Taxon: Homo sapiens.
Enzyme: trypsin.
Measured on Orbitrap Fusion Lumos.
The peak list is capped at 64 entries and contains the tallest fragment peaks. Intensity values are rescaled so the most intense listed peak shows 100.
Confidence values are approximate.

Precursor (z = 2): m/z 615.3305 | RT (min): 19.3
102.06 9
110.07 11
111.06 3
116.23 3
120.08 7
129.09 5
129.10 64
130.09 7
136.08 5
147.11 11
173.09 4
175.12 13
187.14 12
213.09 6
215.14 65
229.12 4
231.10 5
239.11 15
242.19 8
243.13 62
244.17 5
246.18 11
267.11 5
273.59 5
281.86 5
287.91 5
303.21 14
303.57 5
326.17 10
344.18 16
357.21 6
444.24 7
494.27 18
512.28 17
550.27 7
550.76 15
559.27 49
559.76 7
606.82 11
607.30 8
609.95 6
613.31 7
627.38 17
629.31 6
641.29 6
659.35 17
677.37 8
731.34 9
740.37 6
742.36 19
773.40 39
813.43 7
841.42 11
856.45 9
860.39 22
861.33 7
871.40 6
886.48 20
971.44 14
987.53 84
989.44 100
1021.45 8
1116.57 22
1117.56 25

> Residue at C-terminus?
Residue: lysine (K).

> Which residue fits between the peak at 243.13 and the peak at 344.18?
The spacing of 101.05 matches threonine (T), whose residue mass is 101.05.

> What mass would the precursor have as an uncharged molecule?
The expression (m/z − 1.00728) × 2 evaluates to 1228.646 Da.

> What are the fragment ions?
147.11 (y1 +K) | 246.18 (y2 +V) | 512.28 (y4 +HE) | 659.35 (y5 +F) | 773.40 (y6 +N) | 886.48 (y7 +I) | 987.53 (y8 +T) | 494.27 (y8(2+)) | 1116.57 (y9 +E) | 243.13 (b2 +IE) | 344.18 (b3 +T) | 129.10 (y1-18) | 130.09 (y1-17) | 357.21 (y3-18) | 550.27 (y9-17(2+)) | 326.17 (b3-18) | 215.14 (a2) | 606.82 (precursor-17(2+)) | 213.09 (int ET-18) | 231.10 (int ET) | 239.11 (int HE-28) | 267.11 (int HE) | 102.06 (Imm-E) | 110.07 (Imm-H) | 120.08 (Imm-F)

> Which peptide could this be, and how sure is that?
IETINFHEVK, probability 99%

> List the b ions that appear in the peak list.
b2 and b3.

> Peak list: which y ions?
y1, y2, y4, y5, y6, y7, y8 and y9.

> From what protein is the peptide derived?
Cleavage and polyadenylation specificity factor subunit 3 (CPSF3, Q9UKF6), residues 135 to 144.